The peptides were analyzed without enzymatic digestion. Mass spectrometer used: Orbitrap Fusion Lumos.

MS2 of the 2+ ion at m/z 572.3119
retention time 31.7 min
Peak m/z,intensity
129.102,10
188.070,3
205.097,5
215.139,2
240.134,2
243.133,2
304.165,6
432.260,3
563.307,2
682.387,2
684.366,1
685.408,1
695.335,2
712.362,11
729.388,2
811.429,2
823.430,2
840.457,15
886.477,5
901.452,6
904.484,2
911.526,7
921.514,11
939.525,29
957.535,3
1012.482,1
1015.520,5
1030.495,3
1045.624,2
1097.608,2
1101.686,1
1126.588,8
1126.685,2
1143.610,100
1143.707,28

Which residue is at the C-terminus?
W, tryptophan.

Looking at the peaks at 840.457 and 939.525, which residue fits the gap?
Peak-to-peak difference 99.068; matches valine (V), residue mass 99.068.

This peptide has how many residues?
Residues: 10.

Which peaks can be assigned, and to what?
{"y1+ +W": 205.097, "y2+ +V": 304.165, "y3+ +K": 432.260, "y6+ +GPV": 685.408, "y8+ +SN": 886.477, "y9+ +E": 1015.520, "b7+": 712.362, "b8+ +K": 840.457, "b9+ +V": 939.525, "b2-H2O+": 240.134, "b7-NH3+": 695.335, "b8-NH3+": 823.430, "b9-H2O+": 921.514, "a7+": 684.366, "a9+": 911.526, "precursor-H2O++": 563.307, "precursor+": 1143.610}

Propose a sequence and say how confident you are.
KESNGPVKVW, probability 99%

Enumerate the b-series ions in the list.
b7, b8 and b9.

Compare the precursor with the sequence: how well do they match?
The error is +0.7 ppm, given a calculated m/z of 572.3115.

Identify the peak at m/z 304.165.
m/z 304.165 is due to y2+, that is, the last 2 residues (VW), charge 1+.

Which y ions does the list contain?
y1, y2, y3, y6, y8 and y9.